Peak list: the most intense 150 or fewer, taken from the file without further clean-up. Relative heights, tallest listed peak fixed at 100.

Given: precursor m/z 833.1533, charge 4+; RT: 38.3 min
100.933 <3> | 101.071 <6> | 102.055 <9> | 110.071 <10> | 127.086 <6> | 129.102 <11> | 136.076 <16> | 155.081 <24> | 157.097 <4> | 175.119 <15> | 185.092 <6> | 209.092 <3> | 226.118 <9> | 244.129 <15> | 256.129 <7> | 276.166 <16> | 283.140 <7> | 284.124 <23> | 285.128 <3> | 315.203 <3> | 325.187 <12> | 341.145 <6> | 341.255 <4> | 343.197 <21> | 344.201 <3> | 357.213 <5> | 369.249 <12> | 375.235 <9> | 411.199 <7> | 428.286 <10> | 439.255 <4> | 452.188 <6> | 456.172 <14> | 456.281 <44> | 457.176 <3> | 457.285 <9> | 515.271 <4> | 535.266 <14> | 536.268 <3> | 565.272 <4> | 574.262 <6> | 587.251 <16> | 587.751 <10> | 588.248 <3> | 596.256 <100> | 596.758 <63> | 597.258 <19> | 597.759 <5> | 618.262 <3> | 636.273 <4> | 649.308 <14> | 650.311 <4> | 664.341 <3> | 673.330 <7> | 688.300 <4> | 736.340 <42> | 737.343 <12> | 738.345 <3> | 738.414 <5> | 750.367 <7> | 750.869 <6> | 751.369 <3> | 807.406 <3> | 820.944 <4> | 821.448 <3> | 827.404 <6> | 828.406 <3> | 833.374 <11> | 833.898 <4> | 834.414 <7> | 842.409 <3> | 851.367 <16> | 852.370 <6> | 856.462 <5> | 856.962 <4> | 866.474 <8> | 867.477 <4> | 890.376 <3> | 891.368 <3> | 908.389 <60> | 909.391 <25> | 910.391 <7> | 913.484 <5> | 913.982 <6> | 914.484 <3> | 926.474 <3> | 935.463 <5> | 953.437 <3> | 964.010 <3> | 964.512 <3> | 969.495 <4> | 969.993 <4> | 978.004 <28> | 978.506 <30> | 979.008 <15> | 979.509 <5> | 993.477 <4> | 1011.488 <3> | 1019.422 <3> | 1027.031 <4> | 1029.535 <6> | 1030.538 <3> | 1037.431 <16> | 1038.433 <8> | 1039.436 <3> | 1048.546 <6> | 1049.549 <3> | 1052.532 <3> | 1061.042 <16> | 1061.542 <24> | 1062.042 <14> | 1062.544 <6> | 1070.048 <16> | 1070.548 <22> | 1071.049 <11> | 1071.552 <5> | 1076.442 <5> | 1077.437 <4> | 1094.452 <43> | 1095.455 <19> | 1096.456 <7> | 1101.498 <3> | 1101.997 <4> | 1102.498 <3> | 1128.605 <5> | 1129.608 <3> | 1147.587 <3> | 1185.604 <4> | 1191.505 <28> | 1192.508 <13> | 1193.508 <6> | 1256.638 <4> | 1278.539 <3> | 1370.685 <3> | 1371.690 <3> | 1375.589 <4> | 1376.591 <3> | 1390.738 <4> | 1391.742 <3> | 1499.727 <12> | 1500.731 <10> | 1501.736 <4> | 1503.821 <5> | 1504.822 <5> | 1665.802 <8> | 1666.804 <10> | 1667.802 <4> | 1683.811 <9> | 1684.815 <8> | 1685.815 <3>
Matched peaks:
* 596.256 = y11^2
* 596.758 = y11^2 iso1
* 908.389 = y8
* 456.281 = b4
* 1094.452 = y10
* 736.340 = y6
* 978.506 = b17^2 iso1
* 1191.505 = y11
* 978.004 = b17^2
* 909.391 = y8 iso1
* 1061.542 = b19-NH3^2
* 155.081 = internal PG
* 284.124 = internal PGE
* 1070.548 = b19^2 iso1
* 343.197 = b3
* 597.258 = y11^2 iso2
* 1095.455 = y10 iso1
* 276.166 = y2
* 851.367 = y7
* 1061.042 = b19-H2O^2
* 587.251 = y11-H2O^2
* 1037.431 = y9
* 136.076 = Y immonium
* 1070.048 = b19^2
* 979.008 = b17^2 iso2
* 244.129 = b2
* 175.119 = y1
* 456.172 = internal PGEGD
* 535.266 = y4
* 1062.042 = b19-NH3^2 iso1
* 649.308 = y5
* 1192.508 = y11 iso1
* 737.343 = y6 iso1
* 325.187 = b3-H2O
* 1071.049 = b19^2 iso2
* 110.071 = H immonium
* 587.751 = y11-H2O^2 iso1
* 428.286 = a4
* 226.118 = b2-H2O
* 102.055 = E immonium
* 457.285 = b4 iso1
* 375.235 = y3
* 1038.433 = y9 iso1
* 866.474 = b8
* 1096.456 = y10 iso2
* 283.140 = internal PGQ
* 411.199 = internal PGQQ
* 910.391 = y8 iso2
* 673.330 = internal PGQQYV
* 852.370 = y7 iso1
* 127.086 = internal PG-CO
* 185.092 = internal PS
* 913.982 = b16^2 iso1
* 452.188 = internal HANE
* 1193.508 = y11 iso2
* 1062.544 = b19-NH3^2 iso2
* 101.071 = Q immonium
* 574.262 = internal PGQQY
* 1029.535 = b9
* 341.145 = internal NEP
* 979.509 = b17^2 iso3
* 1504.822 = b13 iso1
* 1076.442 = y10-H2O
* 1128.605 = b10
* 738.414 = b7
* 1071.552 = b19^2 iso3
* 597.759 = y11^2 iso3
* 1503.821 = b13
* 856.462 = b15^2
* 913.484 = b16^2
* 650.311 = y5 iso1
* 969.495 = b17-NH3^2
* 439.255 = b4-NH3
* 157.097 = internal PS-CO
* 1375.589 = y13
* 341.255 = internal KVL
* 688.300 = y13^2
* 856.962 = b15^2 iso1
* 820.944 = b14^2
* 1077.437 = y10-H2O iso1
* 867.477 = b8 iso1
* 515.271 = b9^2
* 1101.997 = y20^2 iso1
* 1390.738 = b12
* 969.993 = b17-NH3^2 iso1
* 315.203 = a3
* 588.248 = y11-H2O^2 iso2
* 1030.538 = b9 iso1
* 1019.422 = y9-H2O
* 344.201 = b3 iso1
* 1101.498 = y20^2
* 914.484 = b16^2 iso2
* 457.176 = internal PGEGD iso1
* 1391.742 = b12 iso1
* 536.268 = y4 iso1
* 1129.608 = b10 iso1
* 1102.498 = y20^2 iso2
* 1039.436 = y9 iso2
* 821.448 = b14^2 iso1
* 285.128 = internal PGE iso1
* 891.368 = y8-NH3
* 1376.591 = y13 iso1
* 890.376 = y8-H2O
* 738.345 = y6 iso2
* 1278.539 = y12
Top candidate: DKVLPGQQYVYVLHANEPSPGEGDSNC[Carbamidomethyl]VTR - 99%
Elemental formula: C143H221N41O49S | Calculated monoisotopic mass: 3328.5783 Da | Precursor error: +1.8 ppm | Matched intensity: 84% | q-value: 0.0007 | From protein: Ceruloplasmin (Cp, Q61147) | Protein's organism: Mus musculus

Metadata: This one is from Mus musculus. The sample: material: blood plasma. Protease: trypsin. Fragmentation was done with HCD.